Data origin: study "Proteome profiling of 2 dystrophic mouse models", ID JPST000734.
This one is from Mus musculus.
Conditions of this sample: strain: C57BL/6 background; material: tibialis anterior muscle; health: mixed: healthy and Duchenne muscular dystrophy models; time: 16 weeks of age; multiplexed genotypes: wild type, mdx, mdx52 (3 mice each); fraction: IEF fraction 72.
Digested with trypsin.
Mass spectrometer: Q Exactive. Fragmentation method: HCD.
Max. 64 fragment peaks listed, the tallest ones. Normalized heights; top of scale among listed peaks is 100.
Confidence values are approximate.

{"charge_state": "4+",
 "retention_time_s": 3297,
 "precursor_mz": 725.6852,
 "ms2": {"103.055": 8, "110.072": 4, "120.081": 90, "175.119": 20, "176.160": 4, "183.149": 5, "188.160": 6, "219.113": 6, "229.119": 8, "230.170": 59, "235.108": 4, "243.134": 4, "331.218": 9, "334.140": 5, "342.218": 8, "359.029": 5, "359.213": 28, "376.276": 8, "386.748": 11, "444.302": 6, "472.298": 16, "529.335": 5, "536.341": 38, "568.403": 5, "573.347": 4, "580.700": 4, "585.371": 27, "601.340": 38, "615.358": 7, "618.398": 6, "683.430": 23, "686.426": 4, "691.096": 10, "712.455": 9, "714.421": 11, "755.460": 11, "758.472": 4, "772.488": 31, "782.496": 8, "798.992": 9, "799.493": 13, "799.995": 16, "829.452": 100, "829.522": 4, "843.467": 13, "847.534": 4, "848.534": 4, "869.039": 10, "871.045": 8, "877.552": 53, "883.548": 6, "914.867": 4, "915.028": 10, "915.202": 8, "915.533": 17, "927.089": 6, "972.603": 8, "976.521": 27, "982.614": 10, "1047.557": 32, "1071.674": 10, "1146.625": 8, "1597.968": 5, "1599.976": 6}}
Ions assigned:
y1 +R: 175.119
y4 +PE[Methyl]K[TMT6plex]: 772.488
y4^2: 386.748
y6 +TV: 972.603
y7 +V: 1071.674
y7^2: 536.341
y11^2: 877.552
y11^3: 585.371
y12^2 +V: 927.089
y12^3: 618.398
y14^3 +FA: 691.096
b1 +[TMT6plex]-E: 359.213
b2 +I: 472.298
b3 +E: 601.340
b4 +L: 714.421
b5 +D: 829.452
b6 +F: 976.521
b7 +A: 1047.557
b8 +V: 1146.625
b12^2: 915.028
y4-17: 755.460
y11-17^2: 869.039
a1: 331.218
a2: 444.302
a3: 573.347
a4: 686.426
internal FA: 219.113
internal LD: 229.119
internal IE: 243.134
internal DFA: 334.140
internal PLK[TMT6plex]: 568.403
internal PLK[TMT6plex]D: 683.430
internal PLK[TMT6plex]DV: 782.496
internal PLK[TMT6plex]DVT: 883.548
imm(F): 120.081
whole tag: 230.170
b12^2 isotope: 915.533
ID: [TMT6plex]-EIELDFAVPLK[TMT6plex]DVTVPE[Methyl]K[TMT6plex]R [0.85]
Calculated mass: 2898.7039 Da
Share of listed intensity explained: 80%
Cleavages seen: 12 of 18
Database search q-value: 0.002
Protein match: Titin (Ttn, A2ASS6)
Protein's organism: Mus musculus
Residues whose order the peaks leave open: P9-D12, T14-V15, P16-K18